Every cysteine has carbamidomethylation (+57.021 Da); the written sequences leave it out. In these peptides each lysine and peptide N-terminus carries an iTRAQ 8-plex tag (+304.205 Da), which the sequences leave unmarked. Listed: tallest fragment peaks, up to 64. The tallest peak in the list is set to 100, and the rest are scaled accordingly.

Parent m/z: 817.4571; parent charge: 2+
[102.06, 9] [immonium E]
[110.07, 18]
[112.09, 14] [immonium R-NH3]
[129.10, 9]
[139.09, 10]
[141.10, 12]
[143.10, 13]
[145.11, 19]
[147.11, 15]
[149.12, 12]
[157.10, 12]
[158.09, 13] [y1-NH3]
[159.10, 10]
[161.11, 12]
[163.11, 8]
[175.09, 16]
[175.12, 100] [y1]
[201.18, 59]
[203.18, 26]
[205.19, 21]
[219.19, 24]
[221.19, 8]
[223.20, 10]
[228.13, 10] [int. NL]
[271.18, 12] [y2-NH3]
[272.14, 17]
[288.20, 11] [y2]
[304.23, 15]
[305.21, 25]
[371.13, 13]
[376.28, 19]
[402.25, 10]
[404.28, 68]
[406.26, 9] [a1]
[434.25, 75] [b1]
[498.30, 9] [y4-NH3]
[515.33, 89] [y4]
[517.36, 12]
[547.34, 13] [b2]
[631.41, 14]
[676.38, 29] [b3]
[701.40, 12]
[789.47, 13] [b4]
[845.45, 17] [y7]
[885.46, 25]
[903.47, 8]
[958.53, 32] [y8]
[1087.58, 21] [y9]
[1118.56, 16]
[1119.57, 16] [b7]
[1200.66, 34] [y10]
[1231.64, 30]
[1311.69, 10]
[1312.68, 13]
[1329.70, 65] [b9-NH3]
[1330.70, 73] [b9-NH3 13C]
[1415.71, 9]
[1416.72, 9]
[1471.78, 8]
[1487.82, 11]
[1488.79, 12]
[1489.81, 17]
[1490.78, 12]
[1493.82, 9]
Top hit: ELELSNENLLR, almost certain, 99%
Precursor mass error: +0.4 ppm | Intensity explained: 48% | Backbone bonds with an ion: 7 of 10 | Protein: Uncharacterized protein (PTTT1_LOCUS31241, A0A8J9T6P5) | Position in protein: 116-126 | Organism: Phaeodactylum tricornutum | Stretches of unproven order: S5-E7, N8-L9

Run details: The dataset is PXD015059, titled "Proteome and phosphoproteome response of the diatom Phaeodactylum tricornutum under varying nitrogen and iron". Taxon: Phaeodactylum tricornutum. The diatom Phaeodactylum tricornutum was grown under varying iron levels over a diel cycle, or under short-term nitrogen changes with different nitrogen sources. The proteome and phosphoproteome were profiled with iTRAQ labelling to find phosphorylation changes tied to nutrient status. The protease here was trypsin. The peptides were measured on LTQ Orbitrap Velos.